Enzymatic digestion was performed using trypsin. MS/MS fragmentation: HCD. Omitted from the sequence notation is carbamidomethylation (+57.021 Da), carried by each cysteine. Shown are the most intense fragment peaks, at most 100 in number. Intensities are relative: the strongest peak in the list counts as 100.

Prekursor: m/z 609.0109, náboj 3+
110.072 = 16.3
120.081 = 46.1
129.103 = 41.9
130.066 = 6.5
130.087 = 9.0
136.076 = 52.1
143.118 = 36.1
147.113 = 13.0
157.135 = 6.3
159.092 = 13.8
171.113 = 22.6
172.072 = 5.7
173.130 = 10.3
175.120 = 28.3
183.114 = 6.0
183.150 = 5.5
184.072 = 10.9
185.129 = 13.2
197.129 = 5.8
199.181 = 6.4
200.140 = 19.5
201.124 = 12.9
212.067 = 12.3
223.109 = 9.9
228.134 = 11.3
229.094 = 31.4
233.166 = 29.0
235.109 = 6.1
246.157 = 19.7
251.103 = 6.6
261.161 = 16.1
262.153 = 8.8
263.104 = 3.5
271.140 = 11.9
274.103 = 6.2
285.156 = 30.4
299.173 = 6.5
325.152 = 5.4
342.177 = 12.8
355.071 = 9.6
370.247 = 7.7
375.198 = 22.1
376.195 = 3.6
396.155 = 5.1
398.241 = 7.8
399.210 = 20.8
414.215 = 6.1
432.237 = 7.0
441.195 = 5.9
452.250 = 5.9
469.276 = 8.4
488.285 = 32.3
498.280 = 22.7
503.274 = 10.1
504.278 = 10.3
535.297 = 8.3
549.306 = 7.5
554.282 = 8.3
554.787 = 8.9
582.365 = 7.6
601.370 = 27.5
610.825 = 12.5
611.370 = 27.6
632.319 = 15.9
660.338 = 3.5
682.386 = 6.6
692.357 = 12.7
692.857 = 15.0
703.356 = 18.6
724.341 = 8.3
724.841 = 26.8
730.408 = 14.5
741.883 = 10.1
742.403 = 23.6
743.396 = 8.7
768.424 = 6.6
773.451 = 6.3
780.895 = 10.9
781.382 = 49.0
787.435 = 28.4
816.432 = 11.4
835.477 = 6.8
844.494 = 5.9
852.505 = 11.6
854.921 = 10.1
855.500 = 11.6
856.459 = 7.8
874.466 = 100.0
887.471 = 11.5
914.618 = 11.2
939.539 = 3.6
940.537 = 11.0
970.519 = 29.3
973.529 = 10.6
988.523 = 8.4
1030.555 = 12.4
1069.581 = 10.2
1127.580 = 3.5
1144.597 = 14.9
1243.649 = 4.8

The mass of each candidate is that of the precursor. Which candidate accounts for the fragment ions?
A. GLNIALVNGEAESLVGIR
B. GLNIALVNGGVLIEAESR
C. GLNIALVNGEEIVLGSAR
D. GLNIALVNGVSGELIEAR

Option D. Matching the b and y ions to the spectrum gives 13 for A, 12 for B, 13 for C and 17 for D.

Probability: 99%
Labelled peaks:
mz,ion
175.120,y1
246.157,y2
375.198,y3
488.285,y4
601.370,y5
730.408,y6
787.435,y7
874.466,y8
973.529,y9
1030.555,y10
1144.597,y11
171.113,b2
285.156,b3
398.241,b4
469.276,b5
582.365,b6
852.505,b9
856.459,y8-H2O
1127.580,y11-NH3
452.250,b5-NH3
835.477,b9-NH3
143.118,a2
370.247,a4
271.140,VNG internal
274.103,SGE internal
299.173,NIA internal